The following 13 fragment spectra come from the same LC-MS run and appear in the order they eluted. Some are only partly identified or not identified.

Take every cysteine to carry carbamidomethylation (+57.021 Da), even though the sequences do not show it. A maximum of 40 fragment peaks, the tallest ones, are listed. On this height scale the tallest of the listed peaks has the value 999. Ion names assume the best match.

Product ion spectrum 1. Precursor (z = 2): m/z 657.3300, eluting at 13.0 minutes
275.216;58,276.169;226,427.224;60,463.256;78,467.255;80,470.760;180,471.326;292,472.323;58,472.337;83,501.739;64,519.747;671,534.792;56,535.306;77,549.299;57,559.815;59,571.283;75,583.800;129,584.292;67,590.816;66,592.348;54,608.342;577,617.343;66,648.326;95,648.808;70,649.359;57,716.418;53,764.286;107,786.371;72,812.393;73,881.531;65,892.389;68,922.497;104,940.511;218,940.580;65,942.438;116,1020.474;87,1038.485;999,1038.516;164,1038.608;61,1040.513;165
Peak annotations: 471.33 is y4, 812.39 is y7 +SSS[Phospho], 1038.49 is y9 +PE, 519.75 is y9^2, 583.80 is y10^2 +K, 276.17 is b2 +FK, 940.51 is y9-98, 1020.47 is y9-18, 470.76 is y9-98^2, 571.28 is b5-18, 608.34 is prec-98^2, 648.33 is prec-18^2, 648.81 is prec-17^2
First choice: FKPESSS[Phospho]PVKK
Confidence: toss-up, 60%
Other possibilities: FKPES[Phospho]SSPVKK, long shot, 15%; FKPESS[Phospho]SPVKK, long shot, 10%
The doubt is over which residue is modified.

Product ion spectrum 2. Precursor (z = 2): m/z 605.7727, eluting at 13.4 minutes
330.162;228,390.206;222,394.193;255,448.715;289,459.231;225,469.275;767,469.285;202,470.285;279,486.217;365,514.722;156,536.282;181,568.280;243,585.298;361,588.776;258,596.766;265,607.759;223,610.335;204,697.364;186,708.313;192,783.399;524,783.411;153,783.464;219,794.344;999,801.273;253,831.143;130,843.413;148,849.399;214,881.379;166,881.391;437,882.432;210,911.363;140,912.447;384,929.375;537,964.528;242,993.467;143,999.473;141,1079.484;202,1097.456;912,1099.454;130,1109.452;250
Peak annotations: 469.28 is y4, 794.34 is y7 +SAS[Phospho], 881.38 is y8 +S, 1097.46 is y10 +SE, 330.16 is b3 +LSE, 783.40 is y8-98, 912.45 is y9-98, 999.47 is y10-98, 486.22 is b5-18, 596.77 is prec-18^2
First choice: LSESSAS[Phospho]PQPK
Confidence: very likely, 85%
Other possibilities: LSESS[Phospho]ASPQPK, long shot, 15%
The doubt is over which residue is modified.
Modifications: phosphorylation on S7
Explained intensity: 41%

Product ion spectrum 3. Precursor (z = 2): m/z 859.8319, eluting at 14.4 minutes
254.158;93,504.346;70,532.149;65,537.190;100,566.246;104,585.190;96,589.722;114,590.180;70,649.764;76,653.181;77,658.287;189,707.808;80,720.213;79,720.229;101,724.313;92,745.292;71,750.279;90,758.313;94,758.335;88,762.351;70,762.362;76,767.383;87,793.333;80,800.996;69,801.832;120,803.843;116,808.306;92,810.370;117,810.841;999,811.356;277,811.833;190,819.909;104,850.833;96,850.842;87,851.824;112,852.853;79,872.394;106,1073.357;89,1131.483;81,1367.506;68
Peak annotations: 532.15 is y4, 1073.36 is y9, 254.16 is b2 +RP, 872.39 is b7, 658.29 is b11^2, 1367.51 is y12-98, 649.76 is b11-17^2, 758.31 is b13-98^2, 810.84 is prec-98^2, 850.83 is prec-18^2
First choice: RPPKS[Phospho]PEEEGQMS[Phospho]S
Confidence: very likely, 85%
Other possibilities: none of these, long shot, 15%
Modifications: phosphorylation on S5 and phosphorylation on S13
Explained intensity: 39%

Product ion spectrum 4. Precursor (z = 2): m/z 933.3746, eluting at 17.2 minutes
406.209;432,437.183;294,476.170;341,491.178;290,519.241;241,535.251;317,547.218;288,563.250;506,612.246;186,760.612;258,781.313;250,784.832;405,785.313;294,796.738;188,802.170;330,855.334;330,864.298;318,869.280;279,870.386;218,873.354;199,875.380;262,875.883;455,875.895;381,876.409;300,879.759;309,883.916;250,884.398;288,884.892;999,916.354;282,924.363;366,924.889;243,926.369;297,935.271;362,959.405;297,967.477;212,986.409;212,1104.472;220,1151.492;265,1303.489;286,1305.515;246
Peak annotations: 519.24 is y4, 785.31 is y6 +S[Phospho]V, 855.33 is y14^2, 563.25 is b5, 1104.47 is y10-98, 535.25 is a5, 884.40 is prec-98^2, 924.36 is prec-18^2
First choice: VGNYETDTNSS[Phospho]VDQEK
Confidence: likely, 65%
Other possibilities: VGNYETDTNS[Phospho]SVDQEK, long shot, 20%; VGNYETDT[Phospho]NSSVDQEK, long shot, 5%
The doubt is over which residue is modified.

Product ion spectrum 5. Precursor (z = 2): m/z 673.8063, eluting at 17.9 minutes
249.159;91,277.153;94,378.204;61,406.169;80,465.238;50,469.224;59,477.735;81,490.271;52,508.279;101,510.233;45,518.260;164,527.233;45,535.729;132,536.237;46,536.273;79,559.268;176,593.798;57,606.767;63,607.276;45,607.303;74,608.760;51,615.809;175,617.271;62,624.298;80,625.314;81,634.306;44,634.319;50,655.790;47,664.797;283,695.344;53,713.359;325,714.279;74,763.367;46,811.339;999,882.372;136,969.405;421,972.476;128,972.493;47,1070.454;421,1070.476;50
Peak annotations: 714.28 is y6, 811.34 is y7 +P, 406.17 is y7^2, 882.37 is y8 +A, 969.41 is y9 +S, 1070.45 is y10 +T, 535.73 is y10^2, 617.27 is y11^2 +Y, 277.15 is b2 +LY, 378.20 is b3 +T, 465.24 is b4 +S, 536.27 is b5 +A, 713.36 is y7-98, 972.48 is y10-98, 518.26 is b5-18, 249.16 is a2, 508.28 is a5, 664.80 is prec-18^2
First choice: LYTSAPNTS[Phospho]QGK
Confidence: likely, 75%
Other possibilities: LYTSAPNT[Phospho]SQGK, long shot, 25%
The doubt is over which residue is modified.

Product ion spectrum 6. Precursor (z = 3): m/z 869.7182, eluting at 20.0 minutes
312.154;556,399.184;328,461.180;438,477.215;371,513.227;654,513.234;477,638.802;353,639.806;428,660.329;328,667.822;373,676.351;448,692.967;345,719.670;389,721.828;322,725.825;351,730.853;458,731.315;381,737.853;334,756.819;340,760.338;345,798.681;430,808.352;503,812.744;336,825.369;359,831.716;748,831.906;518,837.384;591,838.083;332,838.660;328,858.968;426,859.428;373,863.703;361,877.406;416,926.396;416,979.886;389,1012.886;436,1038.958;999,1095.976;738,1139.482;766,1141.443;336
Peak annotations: 926.40 is y15^2, 1038.96 is y17^2 +PQ, 1095.98 is y18^2 +N, 1139.48 is y19^2 +S, 877.41 is y15-98^2, 312.15 is b3-18, 399.18 is b4-18, 513.23 is b5-18, 825.37 is b8-18, 863.70 is prec-18^3
First choice: DTLSNPQSPQPS[Phospho]PYNS[Phospho]PKPQHK
Confidence: long shot, 15%
Other possibilities: DTLSNPQSPQPSPY[Phospho]NS[Phospho]PKPQHK, long shot, 10%; DTLSNPQS[Phospho]PQPS[Phospho]PYNSPKPQHK, long shot, 10%; DTLSNPQS[Phospho]PQPSPYNS[Phospho]PKPQHK, long shot, 10%; none of these, toss-up, 55%
The doubt is over which residue is modified.

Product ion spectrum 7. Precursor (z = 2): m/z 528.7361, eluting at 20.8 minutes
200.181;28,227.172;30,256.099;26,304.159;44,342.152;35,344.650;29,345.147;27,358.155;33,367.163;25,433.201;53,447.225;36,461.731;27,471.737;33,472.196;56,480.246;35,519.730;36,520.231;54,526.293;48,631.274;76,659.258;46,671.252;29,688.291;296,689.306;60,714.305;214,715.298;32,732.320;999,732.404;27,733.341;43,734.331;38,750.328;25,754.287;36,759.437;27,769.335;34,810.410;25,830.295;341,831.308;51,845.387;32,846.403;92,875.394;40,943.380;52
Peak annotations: 304.16 is y2 +ER, 433.20 is y3 +E, 830.30 is y6 +TS[Phospho]E, 943.38 is y7 +I, 472.20 is y7^2, 227.17 is b2 +LI, 631.27 is y5-98, 732.32 is y6-98, 845.39 is y7-98, 526.29 is b5-98, 519.73 is prec-18^2, 520.23 is prec-17^2
First choice: LITS[Phospho]EEER
Confidence: very likely, 90%
Other possibilities: LIT[Phospho]SEEER, long shot, 10%
The doubt is over which residue is modified.
Modifications: phosphorylation on S4
Explained intensity: 56%

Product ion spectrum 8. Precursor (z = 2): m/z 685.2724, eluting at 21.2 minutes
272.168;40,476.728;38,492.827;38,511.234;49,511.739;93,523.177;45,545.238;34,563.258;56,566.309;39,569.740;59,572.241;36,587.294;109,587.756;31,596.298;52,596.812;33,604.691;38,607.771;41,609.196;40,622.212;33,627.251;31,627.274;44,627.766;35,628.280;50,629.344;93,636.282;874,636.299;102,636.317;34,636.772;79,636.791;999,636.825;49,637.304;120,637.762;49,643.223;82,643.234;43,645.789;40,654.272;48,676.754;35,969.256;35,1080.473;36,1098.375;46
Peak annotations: 272.17 is y2 +PR, 629.34 is y5 +PPY, 476.73 is y7^2 +RS[Phospho], 1098.38 is b8, 511.23 is y8-98^2, 643.22 is b5-98, 636.28 is prec-98^2, 676.75 is prec-17^2
First choice: SYS[Phospho]RS[Phospho]PPYPR
Confidence: toss-up, 55%
Other possibilities: SYS[Phospho]RSPPY[Phospho]PR, long shot, 10%; S[Phospho]YSRS[Phospho]PPYPR, long shot, 5%; SY[Phospho]SRS[Phospho]PPYPR, long shot, 5%; none of these, long shot, 25%
The doubt is over which residue is modified.

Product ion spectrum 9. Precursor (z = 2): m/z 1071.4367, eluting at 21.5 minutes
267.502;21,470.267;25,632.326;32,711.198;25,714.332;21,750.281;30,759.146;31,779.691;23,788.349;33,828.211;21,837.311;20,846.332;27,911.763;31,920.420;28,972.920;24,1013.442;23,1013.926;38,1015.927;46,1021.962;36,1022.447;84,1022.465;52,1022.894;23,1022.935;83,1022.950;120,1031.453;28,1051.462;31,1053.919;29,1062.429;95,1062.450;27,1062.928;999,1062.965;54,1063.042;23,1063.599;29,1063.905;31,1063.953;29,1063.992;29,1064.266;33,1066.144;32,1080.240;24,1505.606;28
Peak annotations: 1505.61 is y12, 470.27 is b4, 1022.45 is prec-98^2, 1062.43 is prec-18^2, 1062.93 is prec-17^2
First choice: QLLDS[Phospho]DEEQEEDEGRNR
Confidence: toss-up, 60%
Other possibilities: none of these, toss-up, 40%

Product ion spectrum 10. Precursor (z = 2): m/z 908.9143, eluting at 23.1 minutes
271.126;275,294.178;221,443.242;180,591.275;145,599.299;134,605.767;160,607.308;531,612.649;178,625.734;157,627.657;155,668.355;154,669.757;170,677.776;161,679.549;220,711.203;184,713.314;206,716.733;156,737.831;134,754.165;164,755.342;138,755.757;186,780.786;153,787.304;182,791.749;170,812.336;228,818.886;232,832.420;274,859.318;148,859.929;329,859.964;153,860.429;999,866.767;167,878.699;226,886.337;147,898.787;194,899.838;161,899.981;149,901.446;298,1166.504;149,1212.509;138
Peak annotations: 294.18 is y2 +FK, 607.31 is y5 +PES, 832.42 is y7 +PQ, 443.24 is b4, 605.77 is b10^2, 901.45 is y8-98, 859.93 is prec-98^2
First choice: ITEVSCKS[Phospho]PQPESFK
Confidence: very likely, 90%
Other possibilities: none
Modifications: phosphorylation on S8
Explained intensity: 23%

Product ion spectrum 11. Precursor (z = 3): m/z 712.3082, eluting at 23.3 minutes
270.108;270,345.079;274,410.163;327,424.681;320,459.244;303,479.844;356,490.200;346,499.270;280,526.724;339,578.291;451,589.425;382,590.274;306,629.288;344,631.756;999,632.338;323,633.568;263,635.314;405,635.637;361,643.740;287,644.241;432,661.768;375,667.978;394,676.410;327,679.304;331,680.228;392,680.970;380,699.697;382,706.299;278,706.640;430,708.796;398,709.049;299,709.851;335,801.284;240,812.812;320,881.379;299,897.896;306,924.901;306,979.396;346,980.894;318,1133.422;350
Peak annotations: 578.29 is y6, 635.31 is y7 +G, 979.40 is y9 +TY[Phospho], 490.20 is y9^2, 631.76 is y12^2 +PDA, 590.27 is b6, 629.29 is b12^2, 980.89 is b19^2, 270.11 is b3-18, 706.30 is prec-18^3, 706.64 is prec-17^3, 499.27 is int SKPW
First choice: ASESSKPWPDATY[Phospho]GTGSASR
Confidence: very likely, 90%
Other possibilities: none
Modifications: phosphorylation on Y13
Explained intensity: 34%

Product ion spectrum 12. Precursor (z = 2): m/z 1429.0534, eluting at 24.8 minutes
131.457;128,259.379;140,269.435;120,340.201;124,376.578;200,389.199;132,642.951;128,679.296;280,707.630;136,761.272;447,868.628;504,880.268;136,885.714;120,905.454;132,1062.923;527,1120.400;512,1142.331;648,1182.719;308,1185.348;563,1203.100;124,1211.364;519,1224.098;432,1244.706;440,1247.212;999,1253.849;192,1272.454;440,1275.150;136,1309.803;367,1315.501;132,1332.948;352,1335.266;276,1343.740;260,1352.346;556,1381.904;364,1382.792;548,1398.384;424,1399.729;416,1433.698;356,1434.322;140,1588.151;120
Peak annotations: 679.30 is y5, 1062.92 is y17^2, 1120.40 is b11
First choice: DTSENADGQSDENKDDY[Phospho]TIPDEYR
Confidence: toss-up, 55%
Other possibilities: none of these, toss-up, 45%

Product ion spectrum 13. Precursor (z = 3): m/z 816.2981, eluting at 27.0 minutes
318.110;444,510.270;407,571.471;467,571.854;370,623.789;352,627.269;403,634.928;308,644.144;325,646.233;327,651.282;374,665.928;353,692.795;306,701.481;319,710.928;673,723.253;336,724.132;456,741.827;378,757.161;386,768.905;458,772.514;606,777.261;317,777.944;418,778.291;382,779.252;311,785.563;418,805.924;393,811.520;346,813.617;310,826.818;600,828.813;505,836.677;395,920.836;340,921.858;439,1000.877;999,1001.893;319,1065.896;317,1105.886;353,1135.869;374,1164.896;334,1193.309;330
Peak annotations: 778.29 is y12^2, 826.82 is y13^2 +P, 1000.88 is y16^2 +CST, 318.11 is b3 +DMA, 777.26 is b7-18
First choice: DMAECSTPLPEDCS[Phospho]PTHS[Phospho]PR
Confidence: likely, 65%
Other possibilities: DMAECSTPLPEDCSPT[Phospho]HS[Phospho]PR, long shot, 10%; DMAECSTPLPEDCS[Phospho]PT[Phospho]HSPR, long shot, 10%
The doubt is over which residue is modified.

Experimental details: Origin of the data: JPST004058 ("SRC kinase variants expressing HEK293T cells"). The analysed material came from Homo sapiens. Recorded for this sample: strain: HEK293T; material: cell lysate; extract: TiO2 phosphopeptide enrichment. Proteins were subjected to digestion with trypsin.